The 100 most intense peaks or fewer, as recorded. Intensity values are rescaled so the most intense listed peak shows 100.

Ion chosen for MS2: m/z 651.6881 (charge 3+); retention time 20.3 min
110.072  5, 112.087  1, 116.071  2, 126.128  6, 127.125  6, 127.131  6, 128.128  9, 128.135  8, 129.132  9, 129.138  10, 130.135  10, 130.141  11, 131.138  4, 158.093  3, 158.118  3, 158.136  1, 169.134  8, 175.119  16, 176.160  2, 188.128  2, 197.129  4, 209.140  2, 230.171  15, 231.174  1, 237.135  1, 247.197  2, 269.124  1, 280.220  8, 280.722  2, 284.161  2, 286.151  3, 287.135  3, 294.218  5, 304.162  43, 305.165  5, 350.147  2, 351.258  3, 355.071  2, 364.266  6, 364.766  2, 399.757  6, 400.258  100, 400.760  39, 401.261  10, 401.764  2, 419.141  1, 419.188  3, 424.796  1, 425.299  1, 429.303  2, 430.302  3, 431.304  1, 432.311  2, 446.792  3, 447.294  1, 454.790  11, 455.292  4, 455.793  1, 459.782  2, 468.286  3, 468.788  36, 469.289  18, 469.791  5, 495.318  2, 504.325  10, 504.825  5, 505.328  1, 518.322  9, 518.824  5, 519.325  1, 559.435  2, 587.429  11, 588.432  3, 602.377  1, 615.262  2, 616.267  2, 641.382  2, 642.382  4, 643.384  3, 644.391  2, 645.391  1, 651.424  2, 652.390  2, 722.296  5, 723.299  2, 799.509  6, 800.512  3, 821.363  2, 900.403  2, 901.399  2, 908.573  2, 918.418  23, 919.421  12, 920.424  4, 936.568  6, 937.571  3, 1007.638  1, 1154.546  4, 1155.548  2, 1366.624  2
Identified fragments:
- y1, 175.119
- y2, 304.162
- y3, 419.188
- y6, 722.296
- y7, 821.363
- y8, 918.418
- y10, 1154.546
- y12, 1366.624
- b1, 587.429
- b1++, 294.218
- b3, 799.509
- b3++, 400.258
- b4, 936.568
- b4++, 468.788
- b5++, 518.322
- y1-NH3, 158.093
- y2-H2O, 286.151
- y2-NH3, 287.135
- y8-H2O, 900.403
- b4-H2O++, 459.782
- a1, 559.435
- a4, 908.573
- internal VP-CO, 169.134
- internal VP, 197.129
- internal HV-CO, 209.140
- internal HV, 237.135
- internal PVS, 284.161
- internal PDH, 350.147
- internal SSED, 419.141
- internal PVSSED, 615.262
- imm(H), 110.072
- imm(R-NH3), 112.087
- cleaved tag, 230.171
- tag reporter, 126.128
- tag reporter, 127.125
- tag reporter, 127.131
- tag reporter, 128.128
- tag reporter, 128.135
- tag reporter, 129.132
- tag reporter, 129.138
- tag reporter, 130.135
- tag reporter, 130.141
- tag reporter, 131.138
- cleaved tag 13C, 231.174
- y2 13C, 305.165
- b3++ 13C, 400.760
- b3++ 13C2, 401.261
- b3++ 13C3, 401.764
- b4++ 13C, 469.289
- b4++ 13C2, 469.791
- b5++ 13C, 518.824
- b5++ 13C2, 519.325
- b1 13C, 588.432
- internal PVSSED 13C, 616.267
- y6 13C, 723.299
- b3 13C, 800.512
- y8-H2O 13C, 901.399
- y8 13C, 919.421
- y8 13C2, 920.424
- b4 13C, 937.571
- y10 13C, 1155.548
Best match: (tmt)-K(tmt)PDHVPVSSEDER 99%
Calculated mass: 1952.0369 Da; Error: +2.8 ppm; Share of listed intensity explained: 83%; From protein: Ubiquitin-like modifier-activating enzyme 6 (Uba6, Q8C7R4); Location: 810-822; Species: Mus musculus; Precursor neutral mass: 1952.042 Da; Order taken from the database: P2-D3, S8-E10

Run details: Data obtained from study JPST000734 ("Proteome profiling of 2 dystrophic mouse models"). Organism(s): Mus musculus. Sample conditions: strain: C57BL/6 background; material: tibialis anterior muscle; health: mixed: healthy and Duchenne muscular dystrophy models; time: 16 weeks of age; multiplexed genotypes: wild type, mdx, mdx52 (3 mice each); fraction: IEF fraction 72. The proteins underwent trypsin digestion. Fragmentation: HCD; instrument: Q Exactive.